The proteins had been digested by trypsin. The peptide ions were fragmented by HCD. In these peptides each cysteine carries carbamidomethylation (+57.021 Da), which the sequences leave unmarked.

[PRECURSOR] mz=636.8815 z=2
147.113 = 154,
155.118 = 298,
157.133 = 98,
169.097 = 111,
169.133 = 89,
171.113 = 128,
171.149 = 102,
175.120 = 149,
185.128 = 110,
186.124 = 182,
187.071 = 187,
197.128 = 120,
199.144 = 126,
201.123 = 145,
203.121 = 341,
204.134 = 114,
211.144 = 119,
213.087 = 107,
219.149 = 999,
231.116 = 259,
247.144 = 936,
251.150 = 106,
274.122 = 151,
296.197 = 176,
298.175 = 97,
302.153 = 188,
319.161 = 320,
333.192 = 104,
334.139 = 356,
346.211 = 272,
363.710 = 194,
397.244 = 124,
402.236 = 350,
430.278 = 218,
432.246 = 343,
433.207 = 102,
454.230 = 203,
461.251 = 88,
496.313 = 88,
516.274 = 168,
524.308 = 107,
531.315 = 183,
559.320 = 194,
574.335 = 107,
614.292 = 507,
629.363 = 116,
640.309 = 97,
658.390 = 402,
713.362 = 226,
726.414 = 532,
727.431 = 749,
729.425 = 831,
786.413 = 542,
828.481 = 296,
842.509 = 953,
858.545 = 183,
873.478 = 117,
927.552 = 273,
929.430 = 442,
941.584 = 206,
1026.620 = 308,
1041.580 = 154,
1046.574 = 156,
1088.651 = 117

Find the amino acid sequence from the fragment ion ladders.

Neutral precursor mass: 1271.748 Da, from m/z 636.8815 at charge 2+.

Start at 19.018 (water plus a proton) and follow the y series from the C-terminus:
y1 147.113: +128.095 = K
y2 204.134: +57.021 = G
y3 319.161: +115.027 = perhaps D
y4 432.246: +113.085 = L/I
y5 531.315: +99.069 = V
y7 727.431: +196.116 = possibly P + V (order not shown)
y8 828.481: +101.050 = T
y9 927.552: +99.071 = V
y10 1026.620: +99.068 = V
From: last y ion; to: whole peptide (MH+); difference: 246.14 = possibly F + V (order not shown)

b fragments, read from the N-terminus, starting with one proton (1.007):
b2 247.144: +246.137 = possibly F + V (order not shown)
b3 346.211: +99.067 = V

Partial sequence: (246.137 Da)VVT(196.116 Da)VL(115.027 Da)GK. Read L as L or I.

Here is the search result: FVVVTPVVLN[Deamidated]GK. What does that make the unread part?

Gap 246.137 -> FV (246.137)
Gap 196.116 -> PV (196.121)
Gap 115.027 -> N[Deamidated] (115.027)
Peptide mass: 1271.749 Da (calculated).

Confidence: 99%
Peak annotations: 147.113 (y1); 186.124 (y2-H2O); 204.134 (y2); 219.149 (a2); 247.144 (b2); 296.197 (int(PVV)); 298.175 (int(VTP)); 319.161 (y3); 346.211 (b3); 397.244 (int(VVTP)); 432.246 (y4); 524.308 (int(PVVLN[Deamidated])); 531.315 (y5); 727.431 (y7); 828.481 (y8); 927.552 (y9); 1026.620 (y10)